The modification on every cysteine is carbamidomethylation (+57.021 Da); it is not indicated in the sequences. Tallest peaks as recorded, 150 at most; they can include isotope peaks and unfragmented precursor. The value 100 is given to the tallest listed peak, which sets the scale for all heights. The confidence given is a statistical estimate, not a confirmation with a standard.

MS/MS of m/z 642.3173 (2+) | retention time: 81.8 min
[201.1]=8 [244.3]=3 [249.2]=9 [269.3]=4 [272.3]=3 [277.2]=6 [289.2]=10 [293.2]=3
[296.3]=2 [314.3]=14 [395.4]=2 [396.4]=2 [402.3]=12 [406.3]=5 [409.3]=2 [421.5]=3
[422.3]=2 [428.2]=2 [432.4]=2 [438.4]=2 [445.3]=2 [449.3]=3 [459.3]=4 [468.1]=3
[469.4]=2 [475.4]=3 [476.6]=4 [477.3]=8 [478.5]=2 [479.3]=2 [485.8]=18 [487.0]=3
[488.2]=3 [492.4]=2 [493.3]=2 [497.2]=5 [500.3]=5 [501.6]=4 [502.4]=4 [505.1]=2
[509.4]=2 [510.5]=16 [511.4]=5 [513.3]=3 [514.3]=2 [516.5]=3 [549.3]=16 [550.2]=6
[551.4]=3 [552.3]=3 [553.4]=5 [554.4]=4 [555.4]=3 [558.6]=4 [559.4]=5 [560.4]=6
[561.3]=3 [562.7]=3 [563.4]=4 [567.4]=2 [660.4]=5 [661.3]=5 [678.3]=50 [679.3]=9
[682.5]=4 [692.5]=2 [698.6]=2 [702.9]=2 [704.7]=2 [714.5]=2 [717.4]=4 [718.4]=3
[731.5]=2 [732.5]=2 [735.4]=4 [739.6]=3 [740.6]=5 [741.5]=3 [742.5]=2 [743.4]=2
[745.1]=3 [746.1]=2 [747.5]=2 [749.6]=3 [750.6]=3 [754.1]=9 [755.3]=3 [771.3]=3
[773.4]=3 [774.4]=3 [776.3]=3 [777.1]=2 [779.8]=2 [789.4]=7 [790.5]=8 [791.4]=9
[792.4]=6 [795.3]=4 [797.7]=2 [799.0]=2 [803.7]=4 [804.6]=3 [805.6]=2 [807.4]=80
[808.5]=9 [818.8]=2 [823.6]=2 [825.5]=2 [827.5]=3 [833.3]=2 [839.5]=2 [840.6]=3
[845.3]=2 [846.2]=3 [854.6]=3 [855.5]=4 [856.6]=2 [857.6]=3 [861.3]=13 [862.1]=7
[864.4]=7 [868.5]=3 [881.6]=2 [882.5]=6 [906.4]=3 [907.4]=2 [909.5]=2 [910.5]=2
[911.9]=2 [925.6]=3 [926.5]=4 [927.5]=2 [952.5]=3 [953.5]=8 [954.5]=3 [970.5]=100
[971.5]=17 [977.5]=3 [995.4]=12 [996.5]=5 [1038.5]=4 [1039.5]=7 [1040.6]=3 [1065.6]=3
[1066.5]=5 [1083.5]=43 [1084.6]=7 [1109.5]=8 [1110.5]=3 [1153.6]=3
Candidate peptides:
- SIIYEEM[Oxidation]LNR (99%)
PTMs: oxidation on M7
Elemental formula: C55H90N14O19S
Theoretical neutral mass: 1282.6227 Da
Matched intensity: 54%
Bond coverage: 8 of 9
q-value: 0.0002
Measured neutral mass: 1282.620 Da
Residues whose order the peaks leave open: S1-I2
Fragment annotation: y2 289.2, y3 402.3, y4 549.3, y5 678.3, y6 807.4, y7 970.5, y7++ 485.8, y8 1083.5, b2 201.1, b3 314.3, b4 477.3, b6 735.4, b8 995.4, b9 1109.5, y5-NH3 661.3, y6-H2O 789.4, y8-NH3 1066.5, b3-H2O 296.3, b4-H2O 459.3, b6-H2O 717.4, b7-H2O 864.4, b8-H2O 977.5, b4 iso1 478.5, y4 iso1 550.2, y5 iso1 679.3, y6 iso1 808.5, y7 iso1 971.5, b8 iso1 996.5, y8 iso1 1084.6, b9 iso1 1110.5

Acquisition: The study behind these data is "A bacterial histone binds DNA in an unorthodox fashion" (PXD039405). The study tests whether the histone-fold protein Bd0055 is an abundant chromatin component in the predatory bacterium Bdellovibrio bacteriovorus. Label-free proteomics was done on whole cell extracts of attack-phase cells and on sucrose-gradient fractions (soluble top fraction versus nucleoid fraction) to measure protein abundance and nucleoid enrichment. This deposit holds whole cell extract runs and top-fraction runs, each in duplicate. Experimental condition: organism: Bdellovibrio bacteriovorus; material: cells; extract: sucrose gradient top fraction (soluble cytosolic proteins); method: LTQ Orbitrap Velos, CID, 120 min stepped gradient. Protease for the digest: trypsin. Ion dissociation was performed by CID. Expect fragment mass errors of up to 0.5 m/z.